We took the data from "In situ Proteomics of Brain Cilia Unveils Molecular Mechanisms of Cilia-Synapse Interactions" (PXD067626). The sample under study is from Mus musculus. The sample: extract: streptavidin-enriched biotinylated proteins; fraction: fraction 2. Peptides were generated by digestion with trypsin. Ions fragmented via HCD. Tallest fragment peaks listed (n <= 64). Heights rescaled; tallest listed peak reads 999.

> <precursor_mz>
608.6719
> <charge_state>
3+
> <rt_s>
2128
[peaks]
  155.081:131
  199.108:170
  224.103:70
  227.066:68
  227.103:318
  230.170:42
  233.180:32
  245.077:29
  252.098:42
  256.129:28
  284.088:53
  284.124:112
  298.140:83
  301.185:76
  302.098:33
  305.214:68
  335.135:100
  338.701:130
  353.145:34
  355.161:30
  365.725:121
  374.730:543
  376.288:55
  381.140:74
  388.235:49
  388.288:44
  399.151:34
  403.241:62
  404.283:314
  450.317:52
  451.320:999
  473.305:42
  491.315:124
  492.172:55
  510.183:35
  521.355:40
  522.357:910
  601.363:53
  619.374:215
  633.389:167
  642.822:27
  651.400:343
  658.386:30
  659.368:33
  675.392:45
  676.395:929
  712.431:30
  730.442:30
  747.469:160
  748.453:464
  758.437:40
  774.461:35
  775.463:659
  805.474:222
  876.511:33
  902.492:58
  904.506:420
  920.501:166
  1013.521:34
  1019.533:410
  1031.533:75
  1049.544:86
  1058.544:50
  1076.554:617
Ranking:
* [+304.2071]-VSQGVEDGPEAK[+304.2071] [99%]
Backbone bonds with an ion: 11 of 11 | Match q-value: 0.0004 | From protein: SUMO-activating enzyme subunit 1 (Sae1, Q9R1T2) | Measured neutral mass: 1822.994 Da
Fragment matches:
m/z 451.320: y1
m/z 676.395: b4
m/z 522.357: y2
m/z 775.463: b5
m/z 1076.554: b8
m/z 374.730: y4^2
m/z 748.453: y4
m/z 904.506: b6
m/z 1019.533: b7
m/z 651.400: y3
m/z 227.103: int. PE
m/z 404.283: b1
m/z 805.474: y5
m/z 619.374: b3
m/z 199.108: int. PE-CO
m/z 633.389: y3-H2O
m/z 920.501: y6
m/z 747.469: a5
m/z 155.081: int. GP
m/z 491.315: b2
m/z 365.725: y4-H2O^2
m/z 284.124: int. GPE
m/z 1049.544: y7
m/z 298.140: int. PEA
m/z 1031.533: y7-H2O
m/z 227.066: int. ED-H2O
m/z 305.214: intact tag
m/z 403.241: y5^2
m/z 902.492: y6-H2O
m/z 376.288: a1
m/z 284.088: int. EDG-H2O
m/z 601.363: b3-H2O
m/z 1058.544: b8-H2O
m/z 473.305: b2-H2O
m/z 758.437: b5-NH3
m/z 399.151: int. EDGP
m/z 302.098: int. EDG
m/z 659.368: b4-NH3
m/z 876.511: a6
m/z 730.442: y4-H2O
m/z 658.386: b4-H2O
m/z 355.161: int. GPEA
m/z 245.077: int. ED